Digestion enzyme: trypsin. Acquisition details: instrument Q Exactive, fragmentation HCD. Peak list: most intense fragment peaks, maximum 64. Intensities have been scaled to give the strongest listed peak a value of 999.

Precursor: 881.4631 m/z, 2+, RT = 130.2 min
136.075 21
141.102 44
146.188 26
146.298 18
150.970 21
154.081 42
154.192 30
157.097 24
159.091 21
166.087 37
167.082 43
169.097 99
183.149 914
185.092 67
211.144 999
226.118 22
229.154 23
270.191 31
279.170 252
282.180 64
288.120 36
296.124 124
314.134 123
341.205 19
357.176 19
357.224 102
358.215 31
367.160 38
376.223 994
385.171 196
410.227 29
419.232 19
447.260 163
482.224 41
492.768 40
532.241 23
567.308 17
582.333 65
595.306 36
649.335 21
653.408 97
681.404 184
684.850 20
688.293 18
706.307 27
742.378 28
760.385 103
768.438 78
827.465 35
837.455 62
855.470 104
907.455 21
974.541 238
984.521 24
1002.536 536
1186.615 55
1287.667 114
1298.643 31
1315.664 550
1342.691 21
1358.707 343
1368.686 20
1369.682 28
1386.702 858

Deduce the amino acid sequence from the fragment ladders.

The uncharged mass of the precursor at m/z 881.4631 (2+) is 1760.912 Da.

With water plus a proton (19.018) as the starting point, the y ladder from the C-terminus reads:
y1 166.087: +147.069 = F
y2 279.170: +113.083 = L/I
y3 376.223: +97.053 = P
y4 447.260: +71.037 = A
y? 760.385: +313.125 = a gap (residues unknown)
y? 907.455: +147.070 = F
Last y ion to MH+: 854.46 = a gap (residues unknown)

The b ions, taken from the N-terminus, build up from a proton (1.007):
b2 270.191: +269.184 = a gap that fits L/I + R (order open)
b3 357.224: +87.033 = S
b5 582.333: +225.109 = a gap that fits P + Q (order open)
b6 681.404: +99.071 = V
b7 768.438: +87.034 = S
b8 855.470: +87.032 = S
b9 1002.536: +147.066 = F
b11 1186.615: +184.079 = a gap that fits P + S (order open)
b12 1315.664: +129.049 = E
b13 1386.702: +71.038 = A
Delta (MH+ - H2O - last b): 357.21 = a gap (residues unknown)

Sequence with mass gaps: (269.184 Da)S(225.109 Da)VSSF(184.079 Da)EAPLF. Leu and Ile weigh the same, so both are written L.

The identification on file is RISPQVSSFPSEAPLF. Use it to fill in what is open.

RI weighs 269.185, for the gap of 269.184.
PQ weighs 225.111, for the gap of 225.109.
PS weighs 184.085, for the gap of 184.079.
The whole peptide comes to 1760.910 Da, against 1760.912 measured.

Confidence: confident
Fragment ions:
int PL	211.14
y3	376.22
int PL-CO	183.15
b13	1386.70
b12	1315.66
b9	1002.54
a13	1358.71
y2	279.17
a9	974.54
int PSEA	385.17
b6	681.40
y4	447.26
int PSE-H2O	296.12
int PSE	314.13
a12	1287.67
b8	855.47
y7	760.39
b3	357.22
int AP	169.10
a6	653.41
b7	768.44
int SP	185.09
b5	582.33
int APL	282.18
b8-H2O	837.46
b11	1186.62
int AP-CO	141.10
int SP-H2O	167.08
int PSEAP	482.22
b9-H2O 2+	492.77
y1	166.09
int SEA	288.12
int PSEAPL	595.31
b2	270.19
b12-NH3	1298.64
y3-H2O	358.22
b14 2+	742.38
b13-NH3	1369.68
int SP-CO	157.10
b9-H2O	984.52
int PQ	226.12
y8	907.46
b12-H2O 2+	649.34
b13-H2O 2+	684.85
b13-H2O	1368.69
b8-H2O 2+	419.23